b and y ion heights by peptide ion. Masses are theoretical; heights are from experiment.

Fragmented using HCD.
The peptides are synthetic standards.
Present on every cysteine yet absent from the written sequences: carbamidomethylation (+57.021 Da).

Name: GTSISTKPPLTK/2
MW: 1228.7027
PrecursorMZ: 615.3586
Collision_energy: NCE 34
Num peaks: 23
147.1128 9 y1
159.0764 7 b2
246.1084 8 b3
248.1605 12 y2
342.2262 1 y6(2+)
359.1925 1 b4
361.2445 1 y3
436.2660 9 y8(2+)
446.2245 1 b5
458.2973 8 y4
492.8080 6 y9(2+)
536.3240 9 y10(2+)
555.3501 100 y5
586.8479 1 y11(2+)
675.3672 1 b7
683.4450 11 y6
772.4199 1 b8
784.4927 13 y7
871.5247 61 y8
982.5568 3 b10
984.6088 7 y9
1071.6409 7 y10
1083.6045 1 b11

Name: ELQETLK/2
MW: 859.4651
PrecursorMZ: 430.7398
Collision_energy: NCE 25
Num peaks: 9
147.1128 42 y1
243.1339 9 b2
260.1969 32 y2
309.6765 27 y5(2+)
361.2445 53 y3
366.2185 8 y6(2+)
490.2871 100 y4
618.3457 96 y5
731.4298 5 y6

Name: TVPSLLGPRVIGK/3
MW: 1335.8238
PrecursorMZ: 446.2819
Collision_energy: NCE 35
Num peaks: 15
147.1128 37 y1
201.1234 72 b2
204.1343 40 y2
298.1761 45 b3
317.2183 10 y3
363.7347 8 y7(2+)
420.2767 27 y8(2+)
476.8188 31 y9(2+)
520.3348 61 y10(2+)
568.8611 97 y11(2+)
669.4406 25 y6
726.4621 100 y7
839.5461 60 y8
952.6302 29 y9
1039.6622 32 y10

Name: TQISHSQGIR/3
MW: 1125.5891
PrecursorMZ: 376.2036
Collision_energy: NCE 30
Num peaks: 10
175.1190 23 y1
230.1135 30 b2
345.2245 28 y3
349.1906 70 y6(2+)
392.7067 83 y7(2+)
449.2487 34 y8(2+)
473.2831 30 y4
560.3151 100 y5
697.3740 21 y6
784.4060 30 y7

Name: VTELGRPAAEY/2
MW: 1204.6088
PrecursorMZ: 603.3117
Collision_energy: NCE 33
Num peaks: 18
182.0812 43 y1
201.1234 34 b2
311.1237 3 y2
330.1660 12 b3
382.1609 1 y3
438.7323 1 y8(2+)
443.2500 2 b4
500.2715 1 b5
512.7747 1 b10(2+)
550.2507 16 y5
656.3726 15 b6
706.3519 6 y6
763.3734 100 y7
876.4574 80 y8
895.4996 17 b9
1005.5000 99 y9
1024.5422 21 b10
1106.5476 36 y10

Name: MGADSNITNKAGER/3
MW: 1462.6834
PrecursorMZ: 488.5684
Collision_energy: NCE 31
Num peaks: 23
175.1190 8 y1
189.0692 19 b2
260.1064 5 b3
280.6612 1 y5(2+)
304.1616 1 y2
337.6826 1 y6(2+)
361.1830 13 y3
375.1333 1 b4
388.2065 5 y7(2+)
432.2201 21 y4
444.7485 4 y8(2+)
501.7700 6 y9(2+)
545.2860 29 y10(2+)
560.3151 8 y5
576.2083 1 b6
602.7994 23 y11(2+)
638.3180 22 y12(2+)
666.8287 100 y13(2+)
674.3580 19 y6
775.4057 59 y7
888.4897 15 y8
1002.5327 9 y9
1089.5647 5 y10

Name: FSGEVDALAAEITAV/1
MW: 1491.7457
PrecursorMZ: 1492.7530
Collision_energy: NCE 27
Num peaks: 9
520.2402 15 b5
635.2672 18 b6
706.3043 46 b7
819.3883 67 b8
890.4254 79 b9
961.4625 79 b10
1090.5051 100 b11
1203.5892 32 b12
1304.6368 18 b13

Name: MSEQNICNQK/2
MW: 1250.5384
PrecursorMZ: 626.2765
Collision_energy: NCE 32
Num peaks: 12
147.1128 20 y1
219.0798 30 b2
275.1714 13 y2
348.1224 11 b3
389.2143 32 y3
476.1810 7 b4
549.2449 100 y4
662.3290 38 y5
776.3719 64 y6
904.4305 30 y7
1033.4731 27 y8
1120.5051 38 y9

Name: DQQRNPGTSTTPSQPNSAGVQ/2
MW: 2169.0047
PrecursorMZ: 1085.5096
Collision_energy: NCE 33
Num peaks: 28
147.0764 20 y1
244.0928 9 b2
246.1448 8 y2
303.1663 5 y3
372.1514 3 b3
374.2034 6 y4
461.2354 7 y5
528.2525 34 b4
593.7760 2 b11(2+)
642.2954 86 b5
642.3024 86 b12(2+)
672.3311 100 y7
739.3482 13 b6
749.8477 4 b14(2+)
796.3696 11 b7
798.3741 3 b15(2+)
800.3897 5 y8
855.3955 2 b16(2+)
897.4173 22 b8
898.9116 3 b17(2+)
962.9408 4 b19(2+)
984.4745 44 y10
1085.4971 29 b10
1085.5222 29 y11
1186.5447 81 b11
1186.5698 81 y12
1370.6295 8 b13
1498.6881 27 b14

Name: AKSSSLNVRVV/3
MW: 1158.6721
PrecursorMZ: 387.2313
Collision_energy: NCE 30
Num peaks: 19
118.0863 8 y1
200.1394 12 b2
217.1547 5 y2
231.1214 1 b5(2+)
236.6657 1 y4(2+)
287.1714 4 b3
293.6872 1 y5(2+)
373.2558 37 y3
374.2034 4 b4
461.2354 28 b5
472.3242 47 y4
544.8248 1 y10(2+)
574.3195 6 b6
586.3671 100 y5
688.3624 3 b7
699.4512 2 y6
786.4832 1 y7
873.5153 1 y8
960.5472 1 y9

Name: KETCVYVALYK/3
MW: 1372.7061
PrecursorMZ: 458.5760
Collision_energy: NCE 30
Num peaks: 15
147.1128 35 y1
258.1448 15 b2
260.1152 3 b4(2+)
297.1865 2 y5(2+)
310.1761 71 y2
359.1925 13 b3
423.2602 31 y3
494.2973 98 y4
519.2231 71 b4
593.3657 87 y5
614.3076 9 b10(2+)
618.2916 100 b5
756.4291 53 y6
781.3549 33 b6
880.4233 5 b7

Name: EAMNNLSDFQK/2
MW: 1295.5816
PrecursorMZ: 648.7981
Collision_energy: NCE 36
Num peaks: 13
147.1128 32 y1
201.0870 72 b2
275.1714 31 y2
332.1275 6 b3
422.2398 66 y3
537.2667 39 y4
560.2133 6 b5
624.2988 100 y5
673.2974 3 b6
737.3828 43 y6
851.4258 34 y7
965.4687 40 y8
1096.5092 14 y9

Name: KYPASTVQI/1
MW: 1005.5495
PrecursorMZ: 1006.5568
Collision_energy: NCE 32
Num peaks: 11
260.1605 20 y2
292.1656 10 b2
359.2289 6 y3
389.2183 4 b3
460.2554 12 b4
547.2875 12 b5
648.3351 15 b6
715.3985 100 y7
747.4036 38 b7
875.4622 22 b8
878.4618 17 y8